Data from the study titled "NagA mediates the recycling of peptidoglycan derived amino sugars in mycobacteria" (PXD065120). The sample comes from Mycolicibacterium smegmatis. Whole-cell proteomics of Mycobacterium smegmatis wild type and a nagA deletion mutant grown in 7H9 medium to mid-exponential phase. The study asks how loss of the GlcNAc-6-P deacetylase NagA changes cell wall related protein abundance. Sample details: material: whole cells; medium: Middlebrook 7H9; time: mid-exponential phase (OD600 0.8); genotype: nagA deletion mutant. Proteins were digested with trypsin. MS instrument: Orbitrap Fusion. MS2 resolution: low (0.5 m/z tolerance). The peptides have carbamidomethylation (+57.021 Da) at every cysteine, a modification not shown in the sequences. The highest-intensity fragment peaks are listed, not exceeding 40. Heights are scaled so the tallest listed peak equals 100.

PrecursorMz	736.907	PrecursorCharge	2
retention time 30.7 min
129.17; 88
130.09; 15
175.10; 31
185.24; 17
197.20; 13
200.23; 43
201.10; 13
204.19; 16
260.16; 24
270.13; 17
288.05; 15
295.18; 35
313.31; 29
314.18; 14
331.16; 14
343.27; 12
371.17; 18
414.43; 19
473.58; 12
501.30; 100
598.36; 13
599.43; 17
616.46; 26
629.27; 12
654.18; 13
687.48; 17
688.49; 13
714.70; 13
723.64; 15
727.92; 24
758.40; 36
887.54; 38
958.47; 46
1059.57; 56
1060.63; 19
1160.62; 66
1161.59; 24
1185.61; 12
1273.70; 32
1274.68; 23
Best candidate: AKLTTAEAAN[Deamidated]GIGVR
How sure: 98%
Runners-up: none found
Bonds covered: 11 of 14
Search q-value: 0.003
Source protein: Uncharacterized protein MSMEG_6518/MSMEI_6344 (MSMEG_6518, A0R6E3)
Organism: Mycolicibacterium smegmatis
Observed mass: 1471.799 Da
Matched peaks:
- 501.30: y5
- 1160.62: y12
- 1059.57: y11
- 958.47: y10
- 200.23: b2
- 887.54: y9
- 758.40: y8
- 295.18: b3-H2O
- 1273.70: y13
- 175.10: y1
- 313.31: b3
- 616.46: y6
- 727.92: p-H2O++
- 1161.59: y12 M+1
- 1274.68: y13 M+1
- 414.43: b4
- 1060.63: y11 M+1
- 687.48: y7
- 599.43: y6-NH3
- 331.16: y3
- 598.36: y6-H2O